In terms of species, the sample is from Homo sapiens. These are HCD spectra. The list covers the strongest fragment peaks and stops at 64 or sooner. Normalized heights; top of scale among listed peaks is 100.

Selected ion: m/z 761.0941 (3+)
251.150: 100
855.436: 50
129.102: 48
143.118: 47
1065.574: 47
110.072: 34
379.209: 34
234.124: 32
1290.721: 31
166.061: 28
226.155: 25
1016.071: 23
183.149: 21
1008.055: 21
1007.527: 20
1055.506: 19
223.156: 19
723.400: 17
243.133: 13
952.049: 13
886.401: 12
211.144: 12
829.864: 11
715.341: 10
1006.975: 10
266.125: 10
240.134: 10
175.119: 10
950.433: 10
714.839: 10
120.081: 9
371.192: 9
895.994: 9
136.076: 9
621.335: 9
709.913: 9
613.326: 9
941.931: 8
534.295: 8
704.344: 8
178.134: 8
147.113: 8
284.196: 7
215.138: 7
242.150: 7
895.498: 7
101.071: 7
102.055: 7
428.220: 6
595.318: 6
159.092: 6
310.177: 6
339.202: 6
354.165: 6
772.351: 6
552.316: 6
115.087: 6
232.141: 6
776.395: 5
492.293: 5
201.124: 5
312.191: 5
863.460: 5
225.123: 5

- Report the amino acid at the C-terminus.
  The residue is arginine (R).

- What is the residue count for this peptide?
  Peptide length = 19 residues.

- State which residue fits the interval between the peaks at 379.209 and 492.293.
  The spacing of 113.084 matches leucine or isoleucine (L/I), whose residue mass is 113.084.

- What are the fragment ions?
  101.071 = Imm-Q, 102.055 = Imm-E, 110.072 = Imm-H, 136.076 = Imm-Y, 175.119 = y1+, 183.149 = PI-CO internal, 211.144 = PI internal, 215.138 = IE-CO internal, 223.156 = a2+, 225.123 = IE-H2O internal, 226.155 = KP internal, 242.150 = QI internal, 243.133 = IE internal, 251.150 = b2+, 266.125 = HQ internal, 371.192 = QIE internal, 379.209 = b3+, 428.220 = y7++, 492.293 = b4+, 595.318 = y5+, 621.335 = b5+, 709.913 = y12++, 723.400 = y18+++, 855.436 = y7+, 863.460 = b7+, 895.498 = y15++, 895.994 = y15++ isotope, 1016.071 = y17++, 1065.574 = y9+, 1290.721 = y11+

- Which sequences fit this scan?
  LHQIELEKPKPIPYIYGSR (very high)